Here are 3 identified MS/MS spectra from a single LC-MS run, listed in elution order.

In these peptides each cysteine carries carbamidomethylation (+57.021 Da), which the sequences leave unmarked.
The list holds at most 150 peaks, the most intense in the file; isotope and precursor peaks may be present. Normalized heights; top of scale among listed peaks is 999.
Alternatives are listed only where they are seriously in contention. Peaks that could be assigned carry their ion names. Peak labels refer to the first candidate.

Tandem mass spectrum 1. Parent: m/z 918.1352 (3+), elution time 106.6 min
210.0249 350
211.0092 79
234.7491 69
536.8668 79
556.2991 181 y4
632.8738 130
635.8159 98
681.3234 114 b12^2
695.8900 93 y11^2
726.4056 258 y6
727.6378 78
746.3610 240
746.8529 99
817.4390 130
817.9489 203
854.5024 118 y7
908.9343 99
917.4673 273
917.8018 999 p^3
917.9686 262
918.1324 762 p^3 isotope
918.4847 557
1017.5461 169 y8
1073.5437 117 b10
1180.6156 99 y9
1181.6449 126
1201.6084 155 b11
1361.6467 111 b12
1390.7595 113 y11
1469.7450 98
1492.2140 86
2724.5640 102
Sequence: SLCTGERGVIQCPLYYKGIPFHR at M+1
Confidence: 0.90
Could also be: none found
Intensity explained: 51%; Source protein: Peptidyl-prolyl cis-trans isomerase (C3747_22g231, A0A2V2X892); Precursor neutral mass: 2751.384 Da (M+1 peak); Order not fixed by the main ion series: S1-I10, P13-L14, G18-I19, P20-R23

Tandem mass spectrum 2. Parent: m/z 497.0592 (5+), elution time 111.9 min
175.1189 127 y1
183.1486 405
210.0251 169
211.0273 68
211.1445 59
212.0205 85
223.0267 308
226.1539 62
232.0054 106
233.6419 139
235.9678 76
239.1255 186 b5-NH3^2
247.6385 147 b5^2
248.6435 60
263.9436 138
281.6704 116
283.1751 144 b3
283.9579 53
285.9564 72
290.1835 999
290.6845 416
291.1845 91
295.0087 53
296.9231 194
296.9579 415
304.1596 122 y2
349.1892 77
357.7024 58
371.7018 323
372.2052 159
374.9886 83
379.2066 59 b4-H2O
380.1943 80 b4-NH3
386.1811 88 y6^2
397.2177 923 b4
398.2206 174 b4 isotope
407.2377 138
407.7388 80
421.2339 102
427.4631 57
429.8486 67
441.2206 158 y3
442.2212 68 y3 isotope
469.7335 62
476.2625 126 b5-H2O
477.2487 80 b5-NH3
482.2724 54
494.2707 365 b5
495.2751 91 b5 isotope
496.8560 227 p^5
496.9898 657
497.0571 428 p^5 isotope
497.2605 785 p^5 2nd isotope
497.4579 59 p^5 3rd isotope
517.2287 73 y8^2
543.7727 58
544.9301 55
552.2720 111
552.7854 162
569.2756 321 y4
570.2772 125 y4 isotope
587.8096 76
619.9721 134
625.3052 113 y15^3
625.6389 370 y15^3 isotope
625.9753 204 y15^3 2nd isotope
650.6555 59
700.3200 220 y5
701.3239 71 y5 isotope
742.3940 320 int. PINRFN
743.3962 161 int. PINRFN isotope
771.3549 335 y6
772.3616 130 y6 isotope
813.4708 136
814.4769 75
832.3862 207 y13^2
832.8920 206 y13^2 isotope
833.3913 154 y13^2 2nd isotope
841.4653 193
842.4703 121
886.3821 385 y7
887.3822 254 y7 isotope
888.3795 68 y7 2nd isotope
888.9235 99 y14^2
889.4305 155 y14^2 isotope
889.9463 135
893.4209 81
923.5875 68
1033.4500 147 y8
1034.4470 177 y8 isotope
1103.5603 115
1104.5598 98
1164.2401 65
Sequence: GPKNPIPINRFNVFDAMQHER at M+1
Confidence: 0.99
Could also be: none found
Intensity explained: 53%; Precursor neutral mass: 2480.260 Da (M+1 peak); Order not fixed by the main ion series: G1-K3, N9-V13

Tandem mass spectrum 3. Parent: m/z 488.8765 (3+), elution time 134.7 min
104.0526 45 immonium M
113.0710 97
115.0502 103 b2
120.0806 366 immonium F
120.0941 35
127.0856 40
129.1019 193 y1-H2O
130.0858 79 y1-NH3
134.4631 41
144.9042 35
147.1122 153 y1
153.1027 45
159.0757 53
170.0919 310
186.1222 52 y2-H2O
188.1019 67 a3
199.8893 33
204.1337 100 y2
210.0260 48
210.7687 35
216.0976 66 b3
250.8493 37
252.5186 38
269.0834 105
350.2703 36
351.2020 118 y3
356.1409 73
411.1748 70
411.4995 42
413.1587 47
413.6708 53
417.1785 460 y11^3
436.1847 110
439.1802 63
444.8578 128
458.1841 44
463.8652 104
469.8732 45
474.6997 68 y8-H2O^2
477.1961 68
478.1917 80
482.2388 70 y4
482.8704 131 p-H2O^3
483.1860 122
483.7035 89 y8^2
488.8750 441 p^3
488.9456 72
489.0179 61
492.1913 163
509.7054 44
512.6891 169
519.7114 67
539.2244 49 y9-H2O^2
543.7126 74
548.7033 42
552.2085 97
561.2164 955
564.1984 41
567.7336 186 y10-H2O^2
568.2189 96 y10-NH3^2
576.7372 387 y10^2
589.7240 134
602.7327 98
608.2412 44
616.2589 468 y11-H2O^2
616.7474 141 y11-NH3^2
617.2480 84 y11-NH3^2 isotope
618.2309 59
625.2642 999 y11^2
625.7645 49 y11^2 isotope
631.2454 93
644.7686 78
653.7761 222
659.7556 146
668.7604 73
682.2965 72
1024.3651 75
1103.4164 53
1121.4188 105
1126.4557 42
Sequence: GGTPGEVFAEMFGK with a calcium ion in place of two protons (+37.947 Da); the site is not settled
Confidence: 0.90
Could also be: none found
Precursor neutral mass: 1463.608 Da

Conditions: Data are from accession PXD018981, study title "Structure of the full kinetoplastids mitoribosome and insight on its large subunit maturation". Species in the dataset: Leishmania tarentolae and Trypanosoma cruzi cruzi. The digestion used trypsin. Instrument of acquisition: Q Exactive.